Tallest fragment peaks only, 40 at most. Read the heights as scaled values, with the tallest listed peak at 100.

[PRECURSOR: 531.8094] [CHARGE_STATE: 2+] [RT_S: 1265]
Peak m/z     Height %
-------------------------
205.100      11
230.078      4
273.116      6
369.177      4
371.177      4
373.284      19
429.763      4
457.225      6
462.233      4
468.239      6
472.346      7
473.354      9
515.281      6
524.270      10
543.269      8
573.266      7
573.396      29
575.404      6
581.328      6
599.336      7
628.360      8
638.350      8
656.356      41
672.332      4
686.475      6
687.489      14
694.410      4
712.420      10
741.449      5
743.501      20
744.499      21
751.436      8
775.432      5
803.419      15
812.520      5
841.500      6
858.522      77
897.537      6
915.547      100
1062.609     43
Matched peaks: 915.547: y9, 858.522: y8, 1062.609: precursor, 573.396: y5, 743.501: y7, 373.284: y3, 803.419: b8, 205.100: b2, 472.346: y4, 573.266: b6-H2O, 686.475: y6, 841.500: y8-NH3, 897.537: y9-H2O, 775.432: a8, 230.078: GN[Deamidated]G internal, 429.763: y8 2+, 672.332: b7-H2O
Suggested sequence: FGN[Deamidated]GLTVLIK
Reliability: 0.99
Alternative assignments: none close
Modified residues: deamidation on N3
Elemental formula: C50H83N11O14
Monoisotopic mass: 1061.6121 Da
Explained intensity: 64%
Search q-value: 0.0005
From protein: Peptidase M16 domain protein (Amuc_1312, B2URQ1)
Location: 12-21
Organism: Akkermansia muciniphila
Neutral mass: 1061.604 Da
Stretches of unproven order: I9-K10

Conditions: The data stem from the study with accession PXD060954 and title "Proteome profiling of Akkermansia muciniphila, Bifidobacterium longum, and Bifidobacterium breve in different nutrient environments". The sample was taken from Akkermansia muciniphila ATCC BAA-835. Sample details: strain: ATCC BAA-835; treatment: monoculture; medium: BHI base medium; material: cell pellet; time: 24 h. Proteins were digested with trypsin. Data were collected on timsTOF Pro.